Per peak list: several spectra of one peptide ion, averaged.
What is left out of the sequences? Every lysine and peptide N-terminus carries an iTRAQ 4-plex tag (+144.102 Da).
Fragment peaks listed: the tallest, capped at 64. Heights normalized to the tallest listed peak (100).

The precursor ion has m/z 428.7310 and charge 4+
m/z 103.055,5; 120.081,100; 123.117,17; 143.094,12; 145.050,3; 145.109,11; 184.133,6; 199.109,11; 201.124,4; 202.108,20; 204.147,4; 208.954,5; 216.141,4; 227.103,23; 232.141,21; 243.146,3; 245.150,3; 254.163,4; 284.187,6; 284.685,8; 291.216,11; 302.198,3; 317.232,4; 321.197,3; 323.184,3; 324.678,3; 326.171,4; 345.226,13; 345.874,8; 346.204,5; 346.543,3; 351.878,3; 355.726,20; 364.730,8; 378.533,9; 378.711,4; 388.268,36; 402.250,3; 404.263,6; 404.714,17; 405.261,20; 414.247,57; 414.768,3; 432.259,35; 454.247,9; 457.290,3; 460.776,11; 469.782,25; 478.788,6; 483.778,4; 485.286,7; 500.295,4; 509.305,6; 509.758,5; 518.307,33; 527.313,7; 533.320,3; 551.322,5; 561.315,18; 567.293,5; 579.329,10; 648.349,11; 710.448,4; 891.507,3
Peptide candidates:
1) SISFPEVPRS(ph)PK | 99%
Elemental formula: C69[13C]6H123N18[15N]2O23P; Monoisotopic mass: 1710.8950 Da; Protein match: Supervillin (Svil, Q8K4L3); Residues: 218-229; Order not fixed by the main ion series: P5-E6, P8-S10
Assigned peaks:
m/z 103.055,5 = unknown; 120.081,100 = F immonium; 123.117,17 = unknown; 143.094,12 = unknown; 145.050,3 = unknown; 145.109,11 = whole tag; 184.133,6 = unknown; 199.109,11 = int PE-CO; 201.124,4 = int IS; 202.108,20 = unknown; 204.147,4 = a1; 208.954,5 = unknown; 216.141,4 = unknown; 227.103,23 = int PE; 232.141,21 = b1; 243.146,3 = unknown; 245.150,3 = unknown; 254.163,4 = int PR; 284.187,6 = unknown; 284.685,8 = unknown; 291.216,11 = y1; 302.198,3 = unknown; 317.232,4 = a2; 321.197,3 = unknown; 323.184,3 = unknown; 324.678,3 = unknown; 326.171,4 = int PEV; 345.226,13 = b2; 345.874,8 = unknown; 346.204,5 = unknown; 346.543,3 = unknown; 351.878,3 = unknown; 355.726,20 = y5-H3PO4²⁺; 364.730,8 = unknown; 378.533,9 = y8³⁺; 378.711,4 = unknown; 388.268,36 = y2; 402.250,3 = unknown; 404.263,6 = a3; 404.714,17 = y5²⁺; 405.261,20 = y6-H3PO4²⁺; 414.247,57 = b3-H2O; 414.768,3 = unknown; 432.259,35 = b3; 454.247,9 = y6²⁺; 457.290,3 = y3-H3PO4; 460.776,11 = unknown; 469.782,25 = y7-H3PO4²⁺; 478.788,6 = unknown; 483.778,4 = unknown; 485.286,7 = unknown; 500.295,4 = unknown; 509.305,6 = unknown; 509.758,5 = unknown; 518.307,33 = y8-H3PO4²⁺; 527.313,7 = unknown; 533.320,3 = unknown; 551.322,5 = unknown; 561.315,18 = b4-H2O; 567.293,5 = y8²⁺; 579.329,10 = b4; 648.349,11 = unknown; 710.448,4 = y5-H3PO4; 891.507,3 = unknown

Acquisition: Sample origin: Mus musculus. Fragmentation type: HCD.